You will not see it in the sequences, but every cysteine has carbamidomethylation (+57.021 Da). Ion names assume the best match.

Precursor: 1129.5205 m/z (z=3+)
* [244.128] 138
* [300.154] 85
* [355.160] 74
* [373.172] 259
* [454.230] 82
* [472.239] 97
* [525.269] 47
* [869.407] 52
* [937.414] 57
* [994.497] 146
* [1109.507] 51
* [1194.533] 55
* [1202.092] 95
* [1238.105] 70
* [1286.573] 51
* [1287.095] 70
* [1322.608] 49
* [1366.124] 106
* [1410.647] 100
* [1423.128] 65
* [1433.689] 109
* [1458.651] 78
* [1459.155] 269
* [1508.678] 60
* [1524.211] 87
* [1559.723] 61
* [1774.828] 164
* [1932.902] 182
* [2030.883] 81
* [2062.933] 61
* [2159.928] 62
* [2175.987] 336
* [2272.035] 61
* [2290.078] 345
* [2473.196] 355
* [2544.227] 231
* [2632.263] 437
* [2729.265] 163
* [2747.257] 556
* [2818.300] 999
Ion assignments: 994.497 y_9, 1109.507 y_10, 2030.883 y_18, 2159.928 y_19, 2729.265 y_25, 244.128 b_3, 373.172 b_4, 472.239 b_5, 1774.828 y_16-H3PO4, 1932.902 y_18-H3PO4, 2175.987 y_20-H3PO4, 2473.196 y_23-H3PO4, 2544.227 y_24-H3PO4, 355.160 b_4-H2O, 454.230 b_5-H2O, 525.269 b_6-H2O, 869.407 b_10-H2O, 300.154 int(AEV)
Best match: TAAEVADSAALLNEGTPEDRVS(+79.97)DEEAGKTGFR
P(correct): 0.35
Other possibilities: TAAEVADSAALLNEGT(+79.97)PEDRVSDEEAGKTGFR, probability 0.15

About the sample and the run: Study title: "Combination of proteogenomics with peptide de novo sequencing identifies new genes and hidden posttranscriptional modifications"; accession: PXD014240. The specimen is from Sordaria macrospora. Sample conditions: strain: R19027 (wild type); genotype: wild type; genome: PRJNA391581; material: mycelium; time: 7 days; medium: BMM liquid medium; method: trypsin digestion, pH 8. The protease used was trypsin.